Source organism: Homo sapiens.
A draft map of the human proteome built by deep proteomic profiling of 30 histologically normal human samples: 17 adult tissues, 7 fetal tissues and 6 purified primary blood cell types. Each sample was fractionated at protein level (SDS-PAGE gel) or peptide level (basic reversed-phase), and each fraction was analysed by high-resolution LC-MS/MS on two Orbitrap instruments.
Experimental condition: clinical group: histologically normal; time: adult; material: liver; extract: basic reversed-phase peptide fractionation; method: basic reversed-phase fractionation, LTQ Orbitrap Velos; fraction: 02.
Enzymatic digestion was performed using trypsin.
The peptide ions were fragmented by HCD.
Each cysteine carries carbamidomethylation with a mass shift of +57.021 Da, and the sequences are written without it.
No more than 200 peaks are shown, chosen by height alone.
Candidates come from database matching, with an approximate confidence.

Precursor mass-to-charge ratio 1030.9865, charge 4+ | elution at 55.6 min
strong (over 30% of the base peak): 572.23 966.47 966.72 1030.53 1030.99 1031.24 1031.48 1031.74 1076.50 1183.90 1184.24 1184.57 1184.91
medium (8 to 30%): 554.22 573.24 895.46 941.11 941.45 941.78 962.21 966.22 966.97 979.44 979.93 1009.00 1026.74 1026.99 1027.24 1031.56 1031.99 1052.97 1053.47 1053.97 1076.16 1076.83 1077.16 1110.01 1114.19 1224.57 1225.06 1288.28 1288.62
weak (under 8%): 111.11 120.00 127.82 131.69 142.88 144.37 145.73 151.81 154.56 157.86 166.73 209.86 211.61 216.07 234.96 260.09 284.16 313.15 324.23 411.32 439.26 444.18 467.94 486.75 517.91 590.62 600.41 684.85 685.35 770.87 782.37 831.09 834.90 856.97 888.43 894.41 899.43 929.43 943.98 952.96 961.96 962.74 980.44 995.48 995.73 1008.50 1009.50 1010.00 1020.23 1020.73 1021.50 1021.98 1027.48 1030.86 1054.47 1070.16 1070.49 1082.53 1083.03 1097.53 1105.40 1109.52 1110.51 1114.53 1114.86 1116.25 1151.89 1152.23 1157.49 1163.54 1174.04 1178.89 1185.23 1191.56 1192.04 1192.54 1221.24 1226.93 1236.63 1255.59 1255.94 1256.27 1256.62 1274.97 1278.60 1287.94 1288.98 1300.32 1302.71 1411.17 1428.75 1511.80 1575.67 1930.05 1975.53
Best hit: SGDPSQPLLPQHSSLETQ(+0.98)LFCEQGDGGTEGHSPSGILEK [more likely than not]; or SGDPSQPLLPQ(+0.98)HSSLETQLFCEQGDGGTEGHSPSGILEK [less likely]
Protein: Band 3 anion transport protein (SLC4A1, P02730); Location: 181-219; Organism: Homo sapiens; Measured neutral mass: 4119.917 Da
Ions assigned under the best match:
684.85 → y14 2+
770.87 → y16 2+
834.90 → y17 2+
899.43 → y18 2+
979.44 → y19 2+
1052.97 → y20 2+
1109.52 → y21 2+
1174.04 → y22 2+
1224.57 → y23 2+
1076.16 → y30 3+
1183.90 → y33 3+
1255.59 → y35 3+
1287.94 → y36 3+
966.22 → y36 4+
260.09 → b3
444.18 → b5
572.23 → b6
782.37 → b8
895.46 → b9
1009.00 → b19 2+
1082.53 → b20 2+
1236.63 → y12-H2O
554.22 → b6-H2O
1026.74 → prec-NH3 4+
1030.99 → prec 4+
313.15 → int PSQ
324.23 → int PLL
573.24 → b6 isotope
685.35 → y14 2+ isotope
966.47 → y36 4+ isotope
966.72 → y36 4+ 2nd isotope
966.97 → y36 4+ 3rd isotope
979.93 → y19 2+ isotope
980.44 → y19 2+ 2nd isotope
1009.50 → b19 2+ isotope
1010.00 → b19 2+ 2nd isotope
1026.99 → prec-NH3 4+ isotope
1027.24 → prec-NH3 4+ 2nd isotope
1027.48 → prec-NH3 4+ 3rd isotope
1031.24 → prec 4+ isotope
1031.48 → prec 4+ 2nd isotope
1031.74 → prec 4+ 3rd isotope
1053.47 → y20 2+ isotope
1053.97 → y20 2+ 2nd isotope
1054.47 → y20 2+ 3rd isotope
1076.50 → y30 3+ isotope
1076.83 → y30 3+ 2nd isotope
1077.16 → y30 3+ 3rd isotope
1083.03 → b20 2+ isotope
1110.01 → y21 2+ isotope
1110.51 → y21 2+ 2nd isotope
1184.24 → y33 3+ isotope
1184.57 → y33 3+ 2nd isotope
1184.91 → y33 3+ 3rd isotope
1225.06 → y23 2+ isotope
1288.28 → y36 3+ isotope
1288.62 → y36 3+ 2nd isotope